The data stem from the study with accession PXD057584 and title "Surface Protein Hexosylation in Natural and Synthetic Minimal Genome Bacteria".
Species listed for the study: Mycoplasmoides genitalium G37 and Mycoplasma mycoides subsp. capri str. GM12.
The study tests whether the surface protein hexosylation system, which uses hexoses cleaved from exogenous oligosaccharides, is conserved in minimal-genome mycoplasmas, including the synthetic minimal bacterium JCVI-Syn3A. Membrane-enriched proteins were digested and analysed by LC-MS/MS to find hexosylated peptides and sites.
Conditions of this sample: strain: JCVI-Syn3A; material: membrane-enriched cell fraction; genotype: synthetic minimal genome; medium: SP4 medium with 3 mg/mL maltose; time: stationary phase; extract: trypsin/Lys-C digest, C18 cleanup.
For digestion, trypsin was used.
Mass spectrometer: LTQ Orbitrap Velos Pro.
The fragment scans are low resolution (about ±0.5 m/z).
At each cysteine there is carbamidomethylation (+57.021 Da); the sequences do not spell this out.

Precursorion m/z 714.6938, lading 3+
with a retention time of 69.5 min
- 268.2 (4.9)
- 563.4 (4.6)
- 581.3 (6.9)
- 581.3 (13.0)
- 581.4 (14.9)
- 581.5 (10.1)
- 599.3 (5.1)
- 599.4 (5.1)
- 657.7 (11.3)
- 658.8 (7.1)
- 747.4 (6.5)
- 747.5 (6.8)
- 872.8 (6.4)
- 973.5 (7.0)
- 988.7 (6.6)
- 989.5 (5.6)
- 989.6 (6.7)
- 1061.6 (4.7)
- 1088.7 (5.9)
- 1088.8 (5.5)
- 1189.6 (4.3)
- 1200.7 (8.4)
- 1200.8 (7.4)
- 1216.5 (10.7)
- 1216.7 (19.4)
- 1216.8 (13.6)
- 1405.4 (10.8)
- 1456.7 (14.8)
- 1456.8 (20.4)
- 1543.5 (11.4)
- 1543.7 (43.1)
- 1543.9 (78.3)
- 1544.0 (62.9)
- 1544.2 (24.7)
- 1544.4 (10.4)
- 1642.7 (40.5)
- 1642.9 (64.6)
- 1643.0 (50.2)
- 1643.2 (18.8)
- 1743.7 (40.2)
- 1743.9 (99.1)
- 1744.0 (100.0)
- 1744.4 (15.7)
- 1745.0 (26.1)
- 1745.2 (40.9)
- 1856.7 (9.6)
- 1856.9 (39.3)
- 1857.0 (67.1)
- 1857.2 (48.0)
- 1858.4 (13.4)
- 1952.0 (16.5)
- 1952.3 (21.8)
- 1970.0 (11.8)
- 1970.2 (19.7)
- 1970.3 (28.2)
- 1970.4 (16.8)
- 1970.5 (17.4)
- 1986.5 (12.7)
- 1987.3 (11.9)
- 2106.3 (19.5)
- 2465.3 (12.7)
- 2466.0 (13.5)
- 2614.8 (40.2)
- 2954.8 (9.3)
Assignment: ATILTVSDNLNDHSNDLTAK (confidence 45%)
Annotated peaks:
1744.0	y16
1543.9	y14
1857.0	y17
1642.9	y15
1970.3	y18
1952.3	y18-H2O
1456.8	y13
581.4	b6-H2O
657.7	y18+++
989.6	b19-H2O++
872.8	y16++
599.3	b6
268.2	b3-H2O